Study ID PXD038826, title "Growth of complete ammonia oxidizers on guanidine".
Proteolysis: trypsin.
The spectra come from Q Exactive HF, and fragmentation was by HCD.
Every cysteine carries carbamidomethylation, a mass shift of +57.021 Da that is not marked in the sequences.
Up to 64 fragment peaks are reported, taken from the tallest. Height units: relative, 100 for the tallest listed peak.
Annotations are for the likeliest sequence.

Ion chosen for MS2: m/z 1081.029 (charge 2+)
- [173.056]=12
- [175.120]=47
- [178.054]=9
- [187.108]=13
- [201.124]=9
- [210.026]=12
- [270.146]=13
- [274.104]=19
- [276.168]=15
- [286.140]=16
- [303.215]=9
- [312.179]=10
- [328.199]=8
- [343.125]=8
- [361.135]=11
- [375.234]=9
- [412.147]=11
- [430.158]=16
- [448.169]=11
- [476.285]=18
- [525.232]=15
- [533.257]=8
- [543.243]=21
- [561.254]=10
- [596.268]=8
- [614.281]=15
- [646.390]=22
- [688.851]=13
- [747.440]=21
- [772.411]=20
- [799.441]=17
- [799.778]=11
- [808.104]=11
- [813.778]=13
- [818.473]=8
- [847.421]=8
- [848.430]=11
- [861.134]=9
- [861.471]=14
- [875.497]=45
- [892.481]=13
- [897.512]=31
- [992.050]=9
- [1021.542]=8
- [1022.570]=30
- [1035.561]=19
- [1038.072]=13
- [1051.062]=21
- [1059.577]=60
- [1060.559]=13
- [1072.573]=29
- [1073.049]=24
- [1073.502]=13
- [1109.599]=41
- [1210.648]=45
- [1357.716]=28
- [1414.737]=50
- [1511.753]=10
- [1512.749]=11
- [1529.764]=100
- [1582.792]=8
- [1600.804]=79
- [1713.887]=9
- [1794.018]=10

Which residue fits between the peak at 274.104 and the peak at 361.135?
The gap equals 87.031 and corresponds to serine (S), which has a residue mass of 87.032.

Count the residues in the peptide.
It contains 22 residues.

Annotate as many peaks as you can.
internal GD 173.056, y1 175.120, internal SL 201.124, b3 274.104, y2 276.168, b4-H2O 343.125, b4 361.135, y3 375.234, b5-H2O 430.158, b5 448.169, y4 476.285, a6 533.257, b6-H2O 543.243, b6 561.254, b7-H2O 614.281, y6 646.390, y7 747.440, y8 818.473, y9 875.497, y10 1022.570, y11 1109.599, y12 1210.648, y13 1357.716, y14 1414.737, y15-H2O 1511.753, y15-NH3 1512.749, y15 1529.764, y16-H2O 1582.792, y16 1600.804, y17 1713.887

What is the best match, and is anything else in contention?
TGDSSLAN(deam)GFTSFGATGLTVTR
ID confidence: 0.99
Next best: none

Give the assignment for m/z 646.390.
m/z 646.390: y6, the last 6 residues (GLTVTR), charge 1+.

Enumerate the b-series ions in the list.
b3, b4, b5 and b6.

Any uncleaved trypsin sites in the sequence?
Missed sites: 0.

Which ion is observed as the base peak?
Identity of m/z 1529.764: y15 - the last 15 residues (NGFTSFGATGLTVTR), charge 1+.